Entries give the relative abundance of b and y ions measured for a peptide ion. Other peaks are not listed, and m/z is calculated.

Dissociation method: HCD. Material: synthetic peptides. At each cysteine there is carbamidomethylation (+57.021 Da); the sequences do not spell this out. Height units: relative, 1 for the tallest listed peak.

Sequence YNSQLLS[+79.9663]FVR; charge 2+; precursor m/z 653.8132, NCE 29
175.119	0.39 [y1]
274.187	0.10 [y2]
278.114	1.00 [b2]
365.146	0.39 [b3]
421.256	0.16 [y3]
588.254	0.42 [y4]
606.288	0.08 [b5]
701.338	0.13 [y5]
814.422	0.34 [y6]
1029.513	0.65 [y8]
1143.556	0.14 [y9]

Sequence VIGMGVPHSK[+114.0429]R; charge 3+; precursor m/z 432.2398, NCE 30
175.119	0.03 [y1]
213.160	0.09 [b2]
270.181	0.02 [b3]
321.178	0.09 [y4 2+]
369.704	0.55 [y5 2+]
417.257	0.01 [y2]
419.238	0.02 [y6 2+]
447.749	0.04 [y7 2+]
504.289	0.11 [y3]
513.269	0.03 [y8 2+]
541.780	0.22 [y9 2+]
598.322	0.05 [y10 2+]
641.348	0.09 [y4]
738.401	1.00 [y5]
894.490	0.07 [y7]

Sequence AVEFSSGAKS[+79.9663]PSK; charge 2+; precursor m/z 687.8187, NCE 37
147.113	0.32 [y1]
171.113	1.00 [b2]
234.145	0.11 [y2]
300.155	0.43 [b3]
331.198	0.51 [y3]
421.194	0.05 [y8 2+]
447.224	0.04 [b4]
464.710	0.05 [y9 2+]
498.196	0.10 [y4]
538.245	0.04 [y10 2+]
602.766	0.01 [y11 2+]
621.288	0.04 [b6]
626.291	0.05 [y5]
678.309	0.02 [b7]
697.328	0.04 [y6]
749.346	0.02 [b8]
754.349	0.10 [y7]
841.382	0.10 [y8]
928.414	0.18 [y9]
1075.482	0.06 [y10]
1204.525	0.03 [y11]

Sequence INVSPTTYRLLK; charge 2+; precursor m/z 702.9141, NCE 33
147.113	0.06 [y1]
228.134	0.90 [b2]
260.197	0.02 [y2]
327.203	0.20 [b3]
373.281	0.01 [y3]
414.235	0.08 [b4]
496.300	0.21 [y8 2+]
529.382	0.02 [y4]
539.816	0.16 [y9 2+]
589.351	0.04 [y10 2+]
646.372	0.05 [y11 2+]
692.445	0.04 [y5]
793.493	0.07 [y6]
894.541	0.09 [y7]
991.594	1.00 [y8]
1032.547	0.03 [b9]
1078.625	0.62 [y9]
1145.631	0.02 [b10]
1177.694	0.24 [y10]
1258.715	0.02 [b11]
1291.737	0.05 [y11]

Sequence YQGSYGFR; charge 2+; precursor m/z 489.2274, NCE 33
175.119	0.06 [y1]
292.129	0.11 [b2]
322.187	0.02 [y2]
349.151	0.02 [b3]
379.209	0.13 [y3]
542.272	0.08 [y4]
629.304	0.08 [y5]
686.326	1.00 [y6]
814.384	0.13 [y7]

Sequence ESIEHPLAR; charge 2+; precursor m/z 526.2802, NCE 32
175.119	0.17 [y1]
217.082	0.11 [b2]
228.650	0.02 [y4 2+]
246.156	0.05 [y2]
297.180	0.19 [y5 2+]
330.166	0.03 [b3]
359.240	0.04 [y3]
361.701	0.08 [y6 2+]
418.243	0.09 [y7 2+]
456.293	1.00 [y4]
459.209	0.02 [b4]
461.759	0.10 [y8 2+]
593.352	0.49 [y5]
596.267	0.06 [b5]
722.394	0.43 [y6]
835.478	0.11 [y7]
922.510	0.03 [y8]